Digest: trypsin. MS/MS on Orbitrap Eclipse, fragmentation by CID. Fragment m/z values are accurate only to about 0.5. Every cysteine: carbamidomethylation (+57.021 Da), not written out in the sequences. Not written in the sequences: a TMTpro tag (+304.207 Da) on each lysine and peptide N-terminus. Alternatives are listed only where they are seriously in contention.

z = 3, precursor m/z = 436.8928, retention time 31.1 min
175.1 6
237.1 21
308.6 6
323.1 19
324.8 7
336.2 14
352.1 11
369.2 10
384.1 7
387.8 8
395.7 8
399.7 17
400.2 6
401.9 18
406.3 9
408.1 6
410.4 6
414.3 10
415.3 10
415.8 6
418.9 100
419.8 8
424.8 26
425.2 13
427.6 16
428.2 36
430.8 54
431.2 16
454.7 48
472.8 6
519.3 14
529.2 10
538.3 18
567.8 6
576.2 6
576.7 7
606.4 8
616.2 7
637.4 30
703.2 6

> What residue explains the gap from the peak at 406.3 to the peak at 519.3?
Measured gap 113.0 versus residue mass 113.1: a match to leucine or isoleucine (L/I).

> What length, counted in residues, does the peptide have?
A total of 9 residues.

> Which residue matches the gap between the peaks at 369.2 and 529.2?
The gap is 160.0, which matches cysteine (C) with carbamidomethylation, residue mass 160.0.

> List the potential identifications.
TLSSSCGHR
Reliability: 99%
Other candidates: n/a

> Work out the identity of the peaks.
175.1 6 y1
237.1 21 none
308.6 6 y5^2
323.1 19 none
324.8 7 none
336.2 14 none
352.1 11 y6^2 or y3-17
369.2 10 y3
384.1 7 none
387.8 8 none
395.7 8 y7^2
399.7 17 none
400.2 6 none
401.9 18 none
406.3 9 b1
408.1 6 none
410.4 6 none
414.3 10 none
415.3 10 none
415.8 6 none
418.9 100 none
419.8 8 none
424.8 26 none
425.2 13 none
427.6 16 none
428.2 36 none
430.8 54 precursor-18^3
431.2 16 none
454.7 48 none
472.8 6 none
519.3 14 b2
529.2 10 y4
538.3 18 none
567.8 6 b8^2
576.2 6 none
576.7 7 none
606.4 8 b3
616.2 7 y5
637.4 30 none
703.2 6 y6

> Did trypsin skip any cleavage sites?
No missed cleavages.

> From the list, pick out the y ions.
y1, y3, y4, y5, y6 and y7.